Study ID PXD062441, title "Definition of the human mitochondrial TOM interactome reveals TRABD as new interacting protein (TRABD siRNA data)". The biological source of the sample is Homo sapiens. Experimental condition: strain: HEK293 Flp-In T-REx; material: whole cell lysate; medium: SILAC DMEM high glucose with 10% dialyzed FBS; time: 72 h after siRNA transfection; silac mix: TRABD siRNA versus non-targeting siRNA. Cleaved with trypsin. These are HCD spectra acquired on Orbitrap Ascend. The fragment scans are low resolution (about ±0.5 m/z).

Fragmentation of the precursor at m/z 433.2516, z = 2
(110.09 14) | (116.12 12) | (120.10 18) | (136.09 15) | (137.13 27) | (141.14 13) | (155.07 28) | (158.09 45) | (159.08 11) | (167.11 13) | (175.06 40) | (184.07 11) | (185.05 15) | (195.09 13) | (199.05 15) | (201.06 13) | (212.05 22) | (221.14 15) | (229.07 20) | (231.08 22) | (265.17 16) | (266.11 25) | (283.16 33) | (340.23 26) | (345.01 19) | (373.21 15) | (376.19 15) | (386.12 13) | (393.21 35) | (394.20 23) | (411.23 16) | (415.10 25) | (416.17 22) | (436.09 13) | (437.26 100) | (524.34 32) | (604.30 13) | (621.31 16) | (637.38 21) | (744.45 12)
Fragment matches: 155.07 (y1+), 283.16 (y2+), 411.23 (y3+), 524.34 (y4+), 637.38 (y5+), 376.19 (y6++), 229.07 (b2+), 137.13 (y1-H2O+), 265.17 (y2-H2O+), 266.11 (y2-NH3+), 393.21 (y3-H2O+), 212.05 (b2-NH3+), 437.26 (b4-H2O+), 201.06 (a2+)
Sequence: NNLIQQK[+8.0142]
ID confidence: confident
Mods: a heavy SILAC label on K7
Elemental formula: C30[13C]6H64N10[15N]2O12
Mass error: -2.6 ppm
Bond coverage: 6 of 6
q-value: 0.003
Measured neutral mass: 864.489 Da
Order taken from the database: none